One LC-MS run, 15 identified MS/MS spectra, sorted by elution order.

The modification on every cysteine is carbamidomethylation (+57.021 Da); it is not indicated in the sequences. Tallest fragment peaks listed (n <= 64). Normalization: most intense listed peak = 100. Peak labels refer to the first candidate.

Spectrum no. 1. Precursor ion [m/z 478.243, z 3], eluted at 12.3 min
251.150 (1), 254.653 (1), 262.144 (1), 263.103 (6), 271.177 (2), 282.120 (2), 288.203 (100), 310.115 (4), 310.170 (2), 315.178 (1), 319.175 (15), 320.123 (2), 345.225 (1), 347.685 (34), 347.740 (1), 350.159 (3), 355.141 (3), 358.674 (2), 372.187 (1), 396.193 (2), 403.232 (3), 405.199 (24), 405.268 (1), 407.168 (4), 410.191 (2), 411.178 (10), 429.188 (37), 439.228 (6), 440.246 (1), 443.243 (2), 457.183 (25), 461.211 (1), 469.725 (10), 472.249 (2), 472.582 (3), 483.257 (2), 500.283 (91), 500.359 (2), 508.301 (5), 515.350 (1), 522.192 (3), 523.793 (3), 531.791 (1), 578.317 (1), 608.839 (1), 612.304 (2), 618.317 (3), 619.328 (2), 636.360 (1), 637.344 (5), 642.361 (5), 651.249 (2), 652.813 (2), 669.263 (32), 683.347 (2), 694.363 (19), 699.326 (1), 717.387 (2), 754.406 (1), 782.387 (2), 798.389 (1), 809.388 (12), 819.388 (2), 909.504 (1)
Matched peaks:
m/z 288.203: y2 +LR
m/z 618.317: y5 +QDS
m/z 717.387: y6 +V
m/z 652.813: y11 2+
m/z 358.674: b6 2+
m/z 271.177: y2-NH3
m/z 472.249: y4-H2O
m/z 350.159: b6-NH3 2+
m/z 798.389: b7-NH3
Peptide matches:
- KFSSHEVQDSLR [85%]
- KFSSHEVQSDLR [5%]
The order of two neighbouring residues is in doubt.
Bonds covered: 4 of 11
Source protein: Chaperone protein DnaK (MXAN_3016, Q1D7Z8)
Species: Myxococcus xanthus
Measured neutral mass: 1431.707 Da
Further peaks fit a co-eluting peptide: FDGHPDLR (2+), giving b2 263.103, b3 320.123, y3 403.232, b4 457.183, y4 500.283, y5 637.344, b6 669.263, y6 694.363, y7 809.388

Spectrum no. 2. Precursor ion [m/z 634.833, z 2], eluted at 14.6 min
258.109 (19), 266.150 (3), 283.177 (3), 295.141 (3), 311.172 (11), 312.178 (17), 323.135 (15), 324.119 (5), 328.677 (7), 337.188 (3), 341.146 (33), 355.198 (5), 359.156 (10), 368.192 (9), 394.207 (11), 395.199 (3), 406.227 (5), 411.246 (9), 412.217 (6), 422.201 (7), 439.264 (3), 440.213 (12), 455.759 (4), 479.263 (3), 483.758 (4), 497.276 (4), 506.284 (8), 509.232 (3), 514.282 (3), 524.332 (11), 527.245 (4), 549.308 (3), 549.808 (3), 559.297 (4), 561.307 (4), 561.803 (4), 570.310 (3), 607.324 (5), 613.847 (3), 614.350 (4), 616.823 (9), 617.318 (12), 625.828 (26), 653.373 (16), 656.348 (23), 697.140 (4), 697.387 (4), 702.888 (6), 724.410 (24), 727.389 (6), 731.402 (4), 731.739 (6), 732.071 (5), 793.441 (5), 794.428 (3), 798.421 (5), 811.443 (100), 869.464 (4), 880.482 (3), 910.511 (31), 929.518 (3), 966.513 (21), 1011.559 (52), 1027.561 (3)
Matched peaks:
m/z 312.178: y2 +HR
m/z 411.246: y3 +V
m/z 524.332: y4 +L
m/z 653.373: y5 +E
m/z 724.410: y6 +A
m/z 811.443: y7 +S
m/z 406.227: y7 2+
m/z 910.511: y8 +V
m/z 455.759: y8 2+
m/z 1011.559: y9 +T
m/z 506.284: y9 2+
m/z 570.310: y10 2+ +Q
m/z 258.109: b2 +EQ
m/z 359.156: b3 +T
m/z 497.276: y9-H2O 2+
m/z 561.307: y10-H2O 2+
m/z 561.803: y10-NH3 2+
m/z 341.146: b3-H2O
m/z 440.213: b4-H2O
m/z 527.245: b5-H2O
m/z 625.828: parent-H2O 2+
Peptide matches:
- EQTVSAELVHR [99%]
Bonds covered: 9 of 10
Source protein: General secretion pathway protein A (MXAN_5765, Q1D0C1)
Species: Myxococcus xanthus
Measured neutral mass: 1267.651 Da
Further peaks fit a co-eluting peptide: AAPAAPAAQPKPPAPAPEKPAAAKPAAAPAQAGGR (5+), giving b4 311.172, b6 479.263, y6 559.297, y7 656.348, y8 727.389, y9 798.421, y10 869.464, y11 966.513

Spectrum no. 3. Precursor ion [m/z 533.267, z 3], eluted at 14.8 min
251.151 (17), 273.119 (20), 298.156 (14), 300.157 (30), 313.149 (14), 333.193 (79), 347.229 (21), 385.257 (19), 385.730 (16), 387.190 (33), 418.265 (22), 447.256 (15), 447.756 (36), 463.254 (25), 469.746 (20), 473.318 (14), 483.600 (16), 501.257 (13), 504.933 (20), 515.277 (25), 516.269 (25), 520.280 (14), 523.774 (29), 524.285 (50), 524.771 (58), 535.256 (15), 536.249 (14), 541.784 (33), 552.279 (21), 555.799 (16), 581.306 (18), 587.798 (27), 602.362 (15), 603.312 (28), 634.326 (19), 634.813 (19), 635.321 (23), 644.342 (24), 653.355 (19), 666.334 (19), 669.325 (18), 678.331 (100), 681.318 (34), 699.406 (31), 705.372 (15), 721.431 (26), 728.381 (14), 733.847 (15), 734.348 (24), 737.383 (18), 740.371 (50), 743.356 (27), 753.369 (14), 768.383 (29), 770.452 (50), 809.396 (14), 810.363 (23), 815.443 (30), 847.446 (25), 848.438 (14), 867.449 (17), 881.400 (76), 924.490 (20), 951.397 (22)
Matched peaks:
m/z 603.312: y5
m/z 740.371: y6 +H
m/z 924.490: y8 +AL
m/z 541.784: y10 2+ +GT
m/z 634.813: y12 2+ +GE
m/z 678.331: y13 2+ +S
m/z 387.190: b4
m/z 669.325: y13-H2O 2+
m/z 733.847: y14-H2O 2+
m/z 734.348: y14-NH3 2+
m/z 300.157: internal-EAV
Peptide matches:
- LESGEGTALHEAVER [99%]
Bonds covered: 7 of 14
Source protein: von Willebrand factor type A domain protein (MXAN_0288, Q1DFK5)
Species: Myxococcus xanthus
Measured neutral mass: 1596.779 Da

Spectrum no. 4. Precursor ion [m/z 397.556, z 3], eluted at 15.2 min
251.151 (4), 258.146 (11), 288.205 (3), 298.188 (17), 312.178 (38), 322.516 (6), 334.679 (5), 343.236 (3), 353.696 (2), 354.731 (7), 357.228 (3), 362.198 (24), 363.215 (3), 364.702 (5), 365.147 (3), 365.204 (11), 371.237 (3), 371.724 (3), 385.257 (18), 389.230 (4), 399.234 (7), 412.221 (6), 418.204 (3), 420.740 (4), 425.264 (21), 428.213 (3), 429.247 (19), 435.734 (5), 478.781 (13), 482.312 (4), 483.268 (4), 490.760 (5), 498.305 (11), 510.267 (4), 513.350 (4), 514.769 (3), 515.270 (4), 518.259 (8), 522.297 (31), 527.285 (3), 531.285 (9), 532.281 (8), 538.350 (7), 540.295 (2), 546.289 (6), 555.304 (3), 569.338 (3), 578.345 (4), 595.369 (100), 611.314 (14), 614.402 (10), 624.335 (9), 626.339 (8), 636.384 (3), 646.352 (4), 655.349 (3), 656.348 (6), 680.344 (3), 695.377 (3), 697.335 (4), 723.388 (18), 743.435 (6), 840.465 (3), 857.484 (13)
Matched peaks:
m/z 288.205: y2 +LR
m/z 857.484: y8
m/z 429.247: y8 2+
m/z 478.781: y9 2+ +V
m/z 646.352: b7
m/z 399.234: y3-NH3
m/z 655.349: y6-H2O
m/z 840.465: y8-NH3
Peptide matches:
- SFVALGAEQLR [90%]
Bonds covered: 4 of 10
Source protein: DUF6484 domain-containing protein (BHS09_35820, A0AAE6G6Q6)
Species: Myxococcus xanthus
Measured neutral mass: 1189.646 Da

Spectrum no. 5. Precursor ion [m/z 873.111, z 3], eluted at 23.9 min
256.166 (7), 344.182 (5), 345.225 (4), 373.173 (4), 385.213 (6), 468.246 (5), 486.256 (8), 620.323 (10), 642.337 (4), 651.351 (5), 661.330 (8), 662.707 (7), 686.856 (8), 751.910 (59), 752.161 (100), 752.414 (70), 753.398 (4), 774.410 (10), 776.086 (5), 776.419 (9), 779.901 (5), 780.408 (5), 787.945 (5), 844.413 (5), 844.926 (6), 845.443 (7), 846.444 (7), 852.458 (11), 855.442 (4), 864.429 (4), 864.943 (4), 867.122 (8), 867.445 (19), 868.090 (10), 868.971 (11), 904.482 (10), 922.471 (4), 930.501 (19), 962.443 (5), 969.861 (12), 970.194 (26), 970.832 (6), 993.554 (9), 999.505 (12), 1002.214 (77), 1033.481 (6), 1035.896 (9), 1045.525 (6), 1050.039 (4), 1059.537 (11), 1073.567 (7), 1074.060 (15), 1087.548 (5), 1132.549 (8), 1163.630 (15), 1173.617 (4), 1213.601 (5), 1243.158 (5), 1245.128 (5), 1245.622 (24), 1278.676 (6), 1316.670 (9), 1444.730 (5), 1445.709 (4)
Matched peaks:
m/z 661.330: y6
m/z 774.410: y7 +L
m/z 930.501: y9 +GV
m/z 1059.537: y10 +E
m/z 1245.622: y11 +W
m/z 1316.670: y12 +A
m/z 1444.730: y13 +Q
m/z 999.505: y18 2+
m/z 1050.039: y19 2+ +T
m/z 1245.128: y23 2+
m/z 620.323: b6
m/z 1045.525: b10
m/z 1173.617: b11 +K
m/z 651.351: b12 2+ +Q
m/z 686.856: b13 2+ +A
m/z 779.901: b14 2+ +W
m/z 844.413: b15 2+ +E
m/z 922.471: b17 2+ +GV
m/z 642.337: b12-H2O 2+
m/z 864.429: b16-NH3 2+
m/z 1213.601: b23-NH3 2+
m/z 867.122: parent-H2O 3+
m/z 867.445: parent-NH3 3+
m/z 373.173: internal-SAVD
m/z 780.408: b14 2+ isotope
Peptide matches:
- KSTTTTPEAQKQAWEGVLNSAVDR [90%]
Bonds covered: 11 of 23
Source protein: Uncharacterized protein (MXAN_2455, Q1D9J7)
Species: Myxococcus xanthus
Measured neutral mass: 2616.311 Da

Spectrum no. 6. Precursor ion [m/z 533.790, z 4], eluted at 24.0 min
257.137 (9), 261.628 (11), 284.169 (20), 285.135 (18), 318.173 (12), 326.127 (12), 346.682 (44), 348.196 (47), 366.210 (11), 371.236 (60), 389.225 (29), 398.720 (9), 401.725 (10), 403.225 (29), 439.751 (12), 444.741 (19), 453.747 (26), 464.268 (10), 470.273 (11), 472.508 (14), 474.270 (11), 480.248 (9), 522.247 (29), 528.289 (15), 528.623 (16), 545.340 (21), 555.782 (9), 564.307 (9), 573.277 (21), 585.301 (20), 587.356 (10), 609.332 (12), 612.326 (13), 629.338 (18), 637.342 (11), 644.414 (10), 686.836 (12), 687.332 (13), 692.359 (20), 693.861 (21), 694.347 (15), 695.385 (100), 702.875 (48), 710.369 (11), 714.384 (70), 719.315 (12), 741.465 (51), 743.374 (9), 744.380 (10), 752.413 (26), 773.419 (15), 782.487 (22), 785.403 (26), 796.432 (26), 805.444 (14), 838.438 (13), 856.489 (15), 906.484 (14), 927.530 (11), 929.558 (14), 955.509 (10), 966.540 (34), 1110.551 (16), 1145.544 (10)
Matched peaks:
m/z 545.340: y4
m/z 644.414: y5 +V
m/z 741.465: y6 +P
m/z 371.236: y6 2+
m/z 856.489: y7 +D
m/z 927.530: y8 +A
m/z 464.268: y8 2+
m/z 564.307: y10 2+ +AE
m/z 838.438: y15 2+
m/z 629.338: y17 3+ +PL
m/z 785.403: b15-H2O 2+
Peptide matches:
- FVPLKDGTFAEADPVEIKR [90%]
Bonds covered: 8 of 18
Source protein: SNF2/helicase domain protein (MXAN_5351, Q1D1H2)
Species: Myxococcus xanthus
Measured neutral mass: 2131.131 Da
Further peaks fit a co-eluting peptide: NKLNDLEDALQQAK (3+), giving b4 470.273, y4 474.270, b5 585.301, y5 587.356, y7 773.419

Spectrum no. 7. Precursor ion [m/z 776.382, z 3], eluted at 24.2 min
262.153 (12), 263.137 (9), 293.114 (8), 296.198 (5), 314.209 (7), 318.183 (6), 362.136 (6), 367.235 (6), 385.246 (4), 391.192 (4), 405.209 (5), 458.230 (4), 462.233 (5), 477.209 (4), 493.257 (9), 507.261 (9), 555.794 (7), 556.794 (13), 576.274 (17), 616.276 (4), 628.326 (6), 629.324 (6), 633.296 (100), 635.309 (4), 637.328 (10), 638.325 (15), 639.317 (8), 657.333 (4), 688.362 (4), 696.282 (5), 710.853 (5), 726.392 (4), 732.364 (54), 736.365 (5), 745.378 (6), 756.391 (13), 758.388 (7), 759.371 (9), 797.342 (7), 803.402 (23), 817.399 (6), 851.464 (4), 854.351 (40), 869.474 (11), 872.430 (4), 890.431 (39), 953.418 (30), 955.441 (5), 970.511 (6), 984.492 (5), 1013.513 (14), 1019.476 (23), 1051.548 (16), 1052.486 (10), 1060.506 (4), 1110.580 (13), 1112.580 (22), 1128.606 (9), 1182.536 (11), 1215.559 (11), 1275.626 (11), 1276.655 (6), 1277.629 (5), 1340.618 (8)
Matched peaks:
m/z 405.209: y4
m/z 696.282: y6 +CM
m/z 797.342: y7 +T
m/z 854.351: y8 +G
m/z 953.418: y9 +V
m/z 477.209: y9 2+
m/z 1052.486: y10 +V
m/z 1215.559: y11 +Y
m/z 817.399: b8
m/z 1013.513: b10 +PV
m/z 507.261: b10 2+
m/z 1112.580: b11 +V
m/z 556.794: b11 2+
m/z 1275.626: b12 +Y
m/z 638.325: b12 2+
m/z 629.324: b12-H2O 2+
m/z 296.198: internal-PVV
Peptide matches:
- GTSSPVKCPVVYVVGTCMNSGK [90%]
Bonds covered: 9 of 21
Source protein: DUF1611 domain-containing protein (MXAN_5109, Q1D260)
Species: Myxococcus xanthus
Measured neutral mass: 2326.124 Da

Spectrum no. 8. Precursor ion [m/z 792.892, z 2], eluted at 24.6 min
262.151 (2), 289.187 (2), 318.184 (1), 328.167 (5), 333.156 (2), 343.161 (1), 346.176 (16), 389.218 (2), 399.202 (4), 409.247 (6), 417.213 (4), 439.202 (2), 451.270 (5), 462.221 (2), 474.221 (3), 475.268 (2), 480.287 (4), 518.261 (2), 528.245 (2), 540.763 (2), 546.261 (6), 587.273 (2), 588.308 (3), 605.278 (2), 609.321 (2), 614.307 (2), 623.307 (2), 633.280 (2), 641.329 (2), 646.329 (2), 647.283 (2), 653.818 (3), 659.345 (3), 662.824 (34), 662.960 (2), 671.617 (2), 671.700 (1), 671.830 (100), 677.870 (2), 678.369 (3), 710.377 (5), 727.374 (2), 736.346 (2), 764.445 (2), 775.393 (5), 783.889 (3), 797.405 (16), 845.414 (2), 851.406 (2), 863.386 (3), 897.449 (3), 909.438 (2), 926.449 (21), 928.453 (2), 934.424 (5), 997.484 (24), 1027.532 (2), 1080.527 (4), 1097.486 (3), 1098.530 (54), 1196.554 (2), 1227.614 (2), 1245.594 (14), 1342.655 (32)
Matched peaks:
m/z 409.247: y3 +YVK
m/z 480.287: y4 +A
m/z 609.321: y5 +E
m/z 710.377: y6 +T
m/z 797.405: y7 +S
m/z 399.202: y7 2+
m/z 926.449: y8 +E
m/z 997.484: y9 +A
m/z 1098.530: y10 +T
m/z 1245.594: y11 +F
m/z 623.307: y11 2+
m/z 1342.655: y12 +P
m/z 671.830: y12 2+
m/z 736.346: y13 2+ +E
m/z 588.308: b5
m/z 659.345: b6 +A
m/z 1080.527: y10-H2O
m/z 540.763: y10-H2O 2+
m/z 614.307: y11-H2O 2+
m/z 662.824: y12-H2O 2+
m/z 641.329: b6-H2O
m/z 783.889: parent-H2O 2+
m/z 328.167: internal-PFT-H2O
m/z 346.176: internal-PFT
m/z 417.213: internal-PFTA
m/z 546.261: internal-PFTAE
Peptide matches:
- LEPFTAESTEAYVK [99%]
Bonds covered: 11 of 13
Source protein: General secretion pathway protein A (MXAN_5765, Q1D0C1)
Species: Myxococcus xanthus
Measured neutral mass: 1583.769 Da

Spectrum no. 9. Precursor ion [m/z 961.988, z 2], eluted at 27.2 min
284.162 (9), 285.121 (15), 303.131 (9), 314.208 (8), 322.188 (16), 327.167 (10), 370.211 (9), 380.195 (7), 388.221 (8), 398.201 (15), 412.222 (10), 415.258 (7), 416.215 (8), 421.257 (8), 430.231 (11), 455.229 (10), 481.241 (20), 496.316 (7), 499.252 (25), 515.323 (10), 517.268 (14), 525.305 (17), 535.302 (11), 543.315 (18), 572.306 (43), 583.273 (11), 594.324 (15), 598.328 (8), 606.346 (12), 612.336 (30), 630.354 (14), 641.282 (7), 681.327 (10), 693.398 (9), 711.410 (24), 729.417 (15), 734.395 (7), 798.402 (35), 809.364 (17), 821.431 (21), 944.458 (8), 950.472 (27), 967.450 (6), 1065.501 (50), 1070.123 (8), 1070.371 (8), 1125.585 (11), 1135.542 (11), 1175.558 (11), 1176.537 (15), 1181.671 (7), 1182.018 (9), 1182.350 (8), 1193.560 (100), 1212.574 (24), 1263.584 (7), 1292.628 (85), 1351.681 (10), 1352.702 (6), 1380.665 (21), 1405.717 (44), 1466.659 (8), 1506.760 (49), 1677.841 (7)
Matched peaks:
m/z 572.306: y6
m/z 798.402: y8 +PE
m/z 1212.574: y12
m/z 1380.665: y14 +PA
m/z 314.208: b3 +SLL
m/z 415.258: b4 +T
m/z 543.315: b6 +GA
m/z 711.410: b8 +PA
m/z 1125.585: b12
m/z 1351.681: b14 +PE
m/z 1677.841: b18
m/z 525.305: b6-H2O
m/z 693.398: b8-H2O
m/z 515.323: a6
m/z 327.167: internal-TGAP
m/z 455.229: internal-PTGAQ
m/z 583.273: internal-PAPTSE
m/z 641.282: internal-PTSEPE
Peptide matches:
- SLLTGAPAPTSEPEPTGAQV [90%]
Bonds covered: 7 of 19
Source protein: Transporter (MXAN_6785, Q1CXH1)
Species: Myxococcus xanthus
Measured neutral mass: 1921.961 Da
Further peaks fit a co-eluting peptide: SGASLTLVQDESQANVFR (2+), giving b4 303.131, y2 322.188, b5 416.215, y3 421.257, y4 535.302, b8 729.417, y6 734.395, y7 821.431, y8 950.472, y9 1065.501, y10 1193.560, y11 1292.628, y12 1405.717, y13 1506.760

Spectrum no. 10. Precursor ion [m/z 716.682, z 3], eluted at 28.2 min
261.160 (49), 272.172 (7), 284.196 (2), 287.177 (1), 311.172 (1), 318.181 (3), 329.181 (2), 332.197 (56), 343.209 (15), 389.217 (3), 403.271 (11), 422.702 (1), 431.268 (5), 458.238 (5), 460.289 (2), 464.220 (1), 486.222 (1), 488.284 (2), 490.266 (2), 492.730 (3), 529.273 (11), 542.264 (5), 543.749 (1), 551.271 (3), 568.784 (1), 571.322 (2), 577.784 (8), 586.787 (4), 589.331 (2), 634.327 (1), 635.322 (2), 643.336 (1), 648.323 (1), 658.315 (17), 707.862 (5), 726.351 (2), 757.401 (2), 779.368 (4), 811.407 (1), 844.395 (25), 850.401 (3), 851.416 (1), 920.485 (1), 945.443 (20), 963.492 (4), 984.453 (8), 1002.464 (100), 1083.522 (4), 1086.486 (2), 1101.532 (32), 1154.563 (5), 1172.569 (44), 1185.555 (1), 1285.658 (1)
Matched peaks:
m/z 635.322: y5
m/z 779.368: y7 +GS
m/z 850.401: y8 +A
m/z 963.492: y9 +I
m/z 1086.486: b11
m/z 1185.555: b12 +V
m/z 343.209: a3
Peptide matches:
- ALWADDSGAQAVIAGSPEAYR [90%]
Bonds covered: 5 of 20
Source protein: 2,3-dihydro-2,3-dihydroxybenzoate dehydrogenase (MXAN_3647, Q1D689)
Species: Myxococcus xanthus
Measured neutral mass: 2147.024 Da
Further peaks fit a co-eluting peptide: FLAVGTWEADAPR (2+), giving b2 261.160, y2 272.172, b3 332.197, b4 431.268, y4 458.238, b5 488.284, y5 529.273, b6 589.331, y6 658.315, y7 844.395, y8 945.443, y9 1002.464, y10 1101.532, y11 1172.569, y12 1285.658

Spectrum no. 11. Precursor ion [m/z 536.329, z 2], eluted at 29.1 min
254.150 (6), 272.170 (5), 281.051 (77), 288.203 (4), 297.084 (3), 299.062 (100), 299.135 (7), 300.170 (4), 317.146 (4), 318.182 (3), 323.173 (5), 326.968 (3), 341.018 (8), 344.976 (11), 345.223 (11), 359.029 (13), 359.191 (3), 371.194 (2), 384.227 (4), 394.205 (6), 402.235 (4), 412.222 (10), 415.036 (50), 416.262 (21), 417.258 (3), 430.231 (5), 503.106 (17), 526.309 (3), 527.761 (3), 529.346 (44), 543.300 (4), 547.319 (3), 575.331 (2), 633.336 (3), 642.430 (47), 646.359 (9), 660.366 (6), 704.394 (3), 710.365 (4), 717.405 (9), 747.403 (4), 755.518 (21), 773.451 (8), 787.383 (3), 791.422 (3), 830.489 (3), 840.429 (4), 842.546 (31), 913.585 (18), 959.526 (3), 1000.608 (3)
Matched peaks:
m/z 288.203: y2 +LR
m/z 345.223: y3 +G
m/z 416.262: y4 +A
m/z 529.346: y5 +L
m/z 642.430: y6 +I
m/z 755.518: y7 +L
m/z 842.546: y8 +S
m/z 913.585: y9 +A
m/z 1000.608: y10 +S
m/z 317.146: b4
m/z 430.231: b5 +L
m/z 299.135: b4-H2O
m/z 412.222: b5-H2O
m/z 402.235: a5
m/z 359.191: internal-SASL
Peptide matches:
- ASASLILAGLR [99%]
Bonds covered: 9 of 10
Source protein: UDP-N-acetylglucosamine 1-carboxyvinyltransferase (murA, Q1D2Q7)
Species: Myxococcus xanthus
Measured neutral mass: 1070.643 Da

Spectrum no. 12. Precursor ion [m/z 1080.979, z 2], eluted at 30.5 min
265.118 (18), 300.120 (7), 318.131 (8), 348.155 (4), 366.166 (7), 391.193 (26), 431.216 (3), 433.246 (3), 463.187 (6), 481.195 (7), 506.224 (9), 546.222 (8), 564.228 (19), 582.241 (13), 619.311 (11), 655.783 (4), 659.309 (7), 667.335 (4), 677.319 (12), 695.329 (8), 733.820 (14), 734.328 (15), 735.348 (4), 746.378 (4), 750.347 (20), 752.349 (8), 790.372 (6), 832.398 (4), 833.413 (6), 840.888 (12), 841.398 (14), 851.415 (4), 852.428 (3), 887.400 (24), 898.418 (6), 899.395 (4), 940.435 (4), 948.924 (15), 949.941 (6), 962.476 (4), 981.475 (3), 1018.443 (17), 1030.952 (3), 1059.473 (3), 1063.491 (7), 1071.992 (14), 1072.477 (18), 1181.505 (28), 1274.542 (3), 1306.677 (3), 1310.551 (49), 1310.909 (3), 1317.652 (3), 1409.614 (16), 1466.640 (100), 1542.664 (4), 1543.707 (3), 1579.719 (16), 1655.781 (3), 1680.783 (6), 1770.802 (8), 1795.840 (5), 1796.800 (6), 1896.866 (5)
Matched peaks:
m/z 391.193: y3 +SER
m/z 506.224: y4 +D
m/z 619.311: y5 +L
m/z 750.347: y6 +M
m/z 887.400: y7 +H
m/z 1018.443: y8 +M
m/z 1181.505: y9 +Y
m/z 1310.551: y10 +E
m/z 655.783: y10 2+
m/z 1409.614: y11 +V
m/z 1466.640: y12 +G
m/z 733.820: y12 2+
m/z 1579.719: y13 +I
m/z 790.372: y13 2+
m/z 1680.783: y14 +T
m/z 840.888: y14 2+
m/z 898.418: y15 2+ +D
m/z 1896.866: y16 +T
m/z 948.924: y16 2+
m/z 265.118: b2 +TY
m/z 366.166: b3 +T
m/z 481.195: b4 +D
m/z 582.241: b5 +T
m/z 695.329: b6 +I
m/z 752.349: b7 +G
m/z 851.415: b8 +V
m/z 1274.542: b11 +EYM
m/z 1542.664: b13 +HM
m/z 1770.802: b15 +LD
m/z 348.155: b3-H2O
m/z 463.187: b4-H2O
m/z 564.228: b5-H2O
m/z 677.319: b6-H2O
m/z 734.328: b7-H2O
m/z 833.413: b8-H2O
m/z 1071.992: parent-H2O 2+
m/z 1072.477: parent-NH3 2+
m/z 300.120: internal-TDT-H2O
m/z 318.131: internal-TDT
m/z 431.216: internal-TDTI
m/z 841.398: y14 2+ isotope
Peptide matches:
- TYTDTIGVEYMHMLDSER [99%]
Bonds covered: 14 of 17
Source protein: oxoglutarate dehydrogenase (succinyl-transferring) (sucA, Q1CZK3)
Species: Myxococcus xanthus
Measured neutral mass: 2159.943 Da

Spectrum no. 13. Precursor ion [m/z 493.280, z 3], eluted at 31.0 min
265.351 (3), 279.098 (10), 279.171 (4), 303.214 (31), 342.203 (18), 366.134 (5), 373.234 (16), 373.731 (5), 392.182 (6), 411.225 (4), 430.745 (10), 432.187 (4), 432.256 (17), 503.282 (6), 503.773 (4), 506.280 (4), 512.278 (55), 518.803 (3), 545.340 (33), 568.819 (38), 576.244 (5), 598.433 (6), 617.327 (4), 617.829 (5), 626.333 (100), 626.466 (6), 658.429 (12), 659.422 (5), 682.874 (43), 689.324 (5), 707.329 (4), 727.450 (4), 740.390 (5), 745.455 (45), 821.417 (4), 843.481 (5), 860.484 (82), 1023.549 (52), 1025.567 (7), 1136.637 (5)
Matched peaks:
m/z 303.214: y2 +KR
m/z 432.256: y3 +E
m/z 545.340: y4 +L
m/z 658.429: y5 +L
m/z 745.455: y6 +S
m/z 373.234: y6 2+
m/z 860.484: y7 +D
m/z 430.745: y7 2+
m/z 1023.549: y8 +Y
m/z 512.278: y8 2+
m/z 1136.637: y9 +L
m/z 568.819: y9 2+
m/z 626.333: y10 2+ +D
m/z 682.874: y11 2+ +L
m/z 342.203: b3 +LLD
m/z 727.450: y6-H2O
m/z 617.327: y10-H2O 2+
m/z 279.098: internal-YD
m/z 392.182: internal-DLY
m/z 617.829: y10-H2O 2+ isotope
Peptide matches:
- LLDLYDSLLEKR [99%]
Bonds covered: 10 of 11
Source protein: Glycosyl transferase, group 1 (MXAN_2992, Q1D822)
Species: Myxococcus xanthus
Measured neutral mass: 1476.818 Da

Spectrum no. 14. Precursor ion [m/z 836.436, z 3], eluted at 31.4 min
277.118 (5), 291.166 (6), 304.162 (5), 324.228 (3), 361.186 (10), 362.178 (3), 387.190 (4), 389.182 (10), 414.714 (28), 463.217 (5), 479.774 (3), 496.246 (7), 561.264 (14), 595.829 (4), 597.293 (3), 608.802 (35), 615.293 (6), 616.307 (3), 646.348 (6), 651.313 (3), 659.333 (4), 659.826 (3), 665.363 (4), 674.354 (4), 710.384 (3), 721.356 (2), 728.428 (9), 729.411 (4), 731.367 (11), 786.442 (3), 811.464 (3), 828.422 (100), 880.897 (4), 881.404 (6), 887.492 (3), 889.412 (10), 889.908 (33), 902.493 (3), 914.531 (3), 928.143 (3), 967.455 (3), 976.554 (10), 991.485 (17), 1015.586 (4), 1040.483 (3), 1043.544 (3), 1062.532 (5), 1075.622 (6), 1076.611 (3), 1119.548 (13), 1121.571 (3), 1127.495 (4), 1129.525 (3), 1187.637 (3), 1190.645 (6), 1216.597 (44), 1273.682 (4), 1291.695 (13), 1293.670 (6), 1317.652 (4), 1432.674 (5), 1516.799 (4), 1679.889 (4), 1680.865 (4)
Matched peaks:
m/z 304.162: y2 +ER
m/z 561.264: y5 +GAE
m/z 674.354: y6 +I
m/z 731.367: y7 +G
m/z 828.422: y8 +P
m/z 414.714: y8 2+
m/z 991.485: y9 +Y
m/z 496.246: y9 2+
m/z 1062.532: y10 +A
m/z 1119.548: y11 +G
m/z 1216.597: y12 +P
m/z 608.802: y12 2+
m/z 1317.652: y13 +T
m/z 659.333: y13 2+
m/z 1432.674: y14 +D
m/z 277.118: b2 +FE
m/z 728.428: b6
m/z 976.554: b8 +TF
m/z 1075.622: b9 +V
m/z 1190.645: b10 +D
m/z 595.829: b10 2+
m/z 1291.695: b11 +T
m/z 646.348: b11 2+
m/z 1516.799: b14 +PGA
m/z 1679.889: b15 +Y
m/z 1043.544: y20-NH3 2+
m/z 811.464: b7-H2O
m/z 479.774: b8-H2O 2+
m/z 1273.682: b11-H2O
m/z 324.228: internal-PIL
m/z 389.182: internal-PGAY
m/z 463.217: internal-TFVD
Peptide matches:
- FEKPILTFVDTPGAYPGIGAEER [99%]
Bonds covered: 14 of 22
Source protein: Acetyl-coenzyme A carboxylase carboxyl transferase subunit alpha (accA, Q1D555)
Species: Myxococcus xanthus
Measured neutral mass: 2506.286 Da

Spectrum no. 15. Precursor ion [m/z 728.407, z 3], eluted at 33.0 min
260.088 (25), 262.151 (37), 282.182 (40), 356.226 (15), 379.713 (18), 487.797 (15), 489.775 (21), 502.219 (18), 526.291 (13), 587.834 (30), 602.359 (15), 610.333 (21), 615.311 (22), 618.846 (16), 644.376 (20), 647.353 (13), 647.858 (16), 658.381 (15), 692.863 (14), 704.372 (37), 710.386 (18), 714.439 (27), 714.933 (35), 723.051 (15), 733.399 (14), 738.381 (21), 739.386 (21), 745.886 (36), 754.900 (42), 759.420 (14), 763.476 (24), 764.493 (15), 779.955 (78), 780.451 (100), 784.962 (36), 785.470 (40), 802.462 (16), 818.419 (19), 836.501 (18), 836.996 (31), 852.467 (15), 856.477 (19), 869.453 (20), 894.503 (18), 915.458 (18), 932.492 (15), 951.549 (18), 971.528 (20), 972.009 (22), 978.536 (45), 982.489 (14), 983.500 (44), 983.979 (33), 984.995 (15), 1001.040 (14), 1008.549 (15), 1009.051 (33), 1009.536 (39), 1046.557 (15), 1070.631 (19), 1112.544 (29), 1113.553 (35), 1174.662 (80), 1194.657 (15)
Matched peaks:
m/z 978.536: y9
m/z 489.775: y9 2+
m/z 1174.662: y11 +PV
m/z 587.834: y11 2+
m/z 644.376: y12 2+ +L
m/z 784.962: y15 2+ +LPA
m/z 260.088: b3 +DGS
m/z 502.219: b5 +LE
m/z 615.311: b6 +L
m/z 785.470: y15 2+ isotope
Peptide matches:
- DGSLELLPALPVPEGRPTPPK [90%]
Bonds covered: 6 of 20
Source protein: Phenolphthiocerol/phthiocerol polyketide synthase subunit E (MXAN_4001, Q1D592)
Species: Myxococcus xanthus
Measured neutral mass: 2182.199 Da

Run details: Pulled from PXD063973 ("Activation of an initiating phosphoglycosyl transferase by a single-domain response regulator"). In terms of species, the sample is from Myxococcus xanthus DK 1622. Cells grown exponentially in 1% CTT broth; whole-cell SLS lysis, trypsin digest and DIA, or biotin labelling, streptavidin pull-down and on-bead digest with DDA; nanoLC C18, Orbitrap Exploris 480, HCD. Sample conditions: strain: DK1622 background; material: cells. Digested with trypsin. Mass spectrometer: Orbitrap Exploris 480. Fragmentation method: HCD.